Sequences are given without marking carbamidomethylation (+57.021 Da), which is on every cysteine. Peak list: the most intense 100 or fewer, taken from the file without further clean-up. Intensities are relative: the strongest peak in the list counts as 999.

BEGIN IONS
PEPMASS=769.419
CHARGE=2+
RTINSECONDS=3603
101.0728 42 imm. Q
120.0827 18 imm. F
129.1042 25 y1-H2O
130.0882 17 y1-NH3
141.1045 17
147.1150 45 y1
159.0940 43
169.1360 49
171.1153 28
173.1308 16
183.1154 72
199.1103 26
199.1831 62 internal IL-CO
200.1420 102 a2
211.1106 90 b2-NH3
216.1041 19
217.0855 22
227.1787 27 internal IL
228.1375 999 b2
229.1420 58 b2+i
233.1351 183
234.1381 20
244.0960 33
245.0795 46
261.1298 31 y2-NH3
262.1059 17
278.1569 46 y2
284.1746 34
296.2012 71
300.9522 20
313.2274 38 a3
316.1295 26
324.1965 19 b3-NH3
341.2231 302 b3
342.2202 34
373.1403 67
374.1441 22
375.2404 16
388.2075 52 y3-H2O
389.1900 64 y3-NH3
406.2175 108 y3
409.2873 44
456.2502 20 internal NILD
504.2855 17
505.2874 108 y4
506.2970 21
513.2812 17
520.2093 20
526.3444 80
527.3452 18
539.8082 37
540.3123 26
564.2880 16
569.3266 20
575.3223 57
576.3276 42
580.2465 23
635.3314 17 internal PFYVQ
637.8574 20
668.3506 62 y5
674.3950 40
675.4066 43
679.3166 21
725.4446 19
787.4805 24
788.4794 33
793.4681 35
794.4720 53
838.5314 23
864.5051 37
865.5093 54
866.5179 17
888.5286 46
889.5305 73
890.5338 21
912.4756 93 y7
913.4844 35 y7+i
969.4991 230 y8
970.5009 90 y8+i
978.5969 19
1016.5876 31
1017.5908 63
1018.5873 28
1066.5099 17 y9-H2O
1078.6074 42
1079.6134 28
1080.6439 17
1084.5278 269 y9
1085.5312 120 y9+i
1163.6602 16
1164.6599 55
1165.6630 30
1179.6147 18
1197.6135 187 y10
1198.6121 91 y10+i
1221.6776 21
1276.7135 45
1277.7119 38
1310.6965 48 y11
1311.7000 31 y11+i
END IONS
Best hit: LNILDGPFYVQMK
Match confidence: 99%
Elemental formula: C72H112N16O19S
Monoisotopic mass: 1536.8010 Da
Matched intensity: 60%
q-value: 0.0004
Source protein: Carbamoyl-phosphate synthase small subunit (CKN69_01940, A0A5F0MX12)
Location: 231-243
Residues whose order the peaks leave open: L1-N2, P7-F8

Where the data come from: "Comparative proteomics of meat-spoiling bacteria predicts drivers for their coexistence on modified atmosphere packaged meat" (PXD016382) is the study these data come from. Experimental condition: material: bacterial cells; medium: meat simulation medium; time: exponential growth phase. Digestion protease: trypsin. Instrument: Q Exactive HF-X (fragmentation by HCD).